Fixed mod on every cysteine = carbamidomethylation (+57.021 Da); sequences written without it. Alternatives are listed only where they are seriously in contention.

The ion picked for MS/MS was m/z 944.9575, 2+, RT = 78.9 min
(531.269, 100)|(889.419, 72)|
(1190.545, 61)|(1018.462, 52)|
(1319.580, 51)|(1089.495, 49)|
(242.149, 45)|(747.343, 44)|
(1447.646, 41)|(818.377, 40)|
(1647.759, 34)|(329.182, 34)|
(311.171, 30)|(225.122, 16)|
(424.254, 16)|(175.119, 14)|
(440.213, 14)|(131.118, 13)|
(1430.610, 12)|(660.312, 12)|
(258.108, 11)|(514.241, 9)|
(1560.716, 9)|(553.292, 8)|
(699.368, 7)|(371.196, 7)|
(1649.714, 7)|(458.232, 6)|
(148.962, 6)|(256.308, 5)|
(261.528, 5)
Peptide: LQSLQETAEAASEPMQR, probability 99%
Elemental formula: C77H129N23O30S
Calculated mass: 1887.8996 Da
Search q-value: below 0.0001
Species: Bacillus atrophaeus
Neutral mass: 1887.900 Da
Order not fixed by the main ion series: L1-Q2, P14-Q16
Interpreted peaks: y1+ 175.119; y4+ 531.269; y5+ 660.312; y6+ 747.343; y7+ 818.377; y8+ 889.419; y9+ 1018.462; y10+ 1089.495; y11+ 1190.545; y12+ 1319.580; y13+ 1447.646; y14+ 1560.716; y15+ 1647.759; b2+ 242.149; b3+ 329.182; b6+ 699.368; y4-NH3+ 514.241; y13-NH3+ 1430.610; b2-NH3+ 225.122; b3-H2O+ 311.171; b4-H2O+ 424.254; b5-NH3+ 553.292; internal QE 258.108

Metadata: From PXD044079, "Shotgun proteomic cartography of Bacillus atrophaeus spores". The biological material was derived from Bacillus atrophaeus ATCC 9372. Conditions of this sample: strain: ATCC 9372; material: spores; extract: SDS-PAGE single band, trypsin digest. Protein digestion was performed with trypsin. Instrument = Q Exactive HF.